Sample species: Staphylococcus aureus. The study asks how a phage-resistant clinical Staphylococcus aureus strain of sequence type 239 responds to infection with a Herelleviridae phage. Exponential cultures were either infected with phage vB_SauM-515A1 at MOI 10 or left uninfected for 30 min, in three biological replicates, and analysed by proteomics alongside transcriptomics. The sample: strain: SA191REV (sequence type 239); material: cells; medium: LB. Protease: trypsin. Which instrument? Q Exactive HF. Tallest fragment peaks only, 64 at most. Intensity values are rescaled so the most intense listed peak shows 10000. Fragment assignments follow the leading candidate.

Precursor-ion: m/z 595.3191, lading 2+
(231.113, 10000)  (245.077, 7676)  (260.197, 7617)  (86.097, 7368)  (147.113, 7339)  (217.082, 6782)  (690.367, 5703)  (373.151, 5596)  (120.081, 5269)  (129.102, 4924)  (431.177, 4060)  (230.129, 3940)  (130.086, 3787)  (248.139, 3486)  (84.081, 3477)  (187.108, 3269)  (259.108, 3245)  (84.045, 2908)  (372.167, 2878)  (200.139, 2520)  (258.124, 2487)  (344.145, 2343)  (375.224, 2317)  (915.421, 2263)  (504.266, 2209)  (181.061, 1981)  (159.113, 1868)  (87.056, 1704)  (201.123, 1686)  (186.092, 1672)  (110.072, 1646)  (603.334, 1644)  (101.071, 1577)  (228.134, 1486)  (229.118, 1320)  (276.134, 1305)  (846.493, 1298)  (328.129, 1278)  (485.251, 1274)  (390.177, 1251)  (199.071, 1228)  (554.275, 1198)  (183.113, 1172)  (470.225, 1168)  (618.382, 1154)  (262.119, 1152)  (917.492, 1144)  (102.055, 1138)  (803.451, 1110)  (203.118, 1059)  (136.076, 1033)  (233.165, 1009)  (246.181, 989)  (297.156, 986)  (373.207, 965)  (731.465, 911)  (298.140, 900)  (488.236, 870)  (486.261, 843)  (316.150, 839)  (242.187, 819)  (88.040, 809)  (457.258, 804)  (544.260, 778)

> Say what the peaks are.
y1+ +K 147.113; y2+ +V 246.181; y6+ 618.382; y7+ +L 731.465; y8+ +D 846.493; b2+ +DE 245.077; b3+ +V 344.145; y1-H2O+ 129.102; y1-NH3+ 130.086; a1+ 88.040; a2+ 217.082; a3+ 316.150; internal-LSTA 373.207; imm(E-H2O) 84.045; imm(K-NH3) 84.081; imm(L/I) 86.097; imm(E) 102.055

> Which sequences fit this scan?
DEVDLSTALVK
How sure: almost certain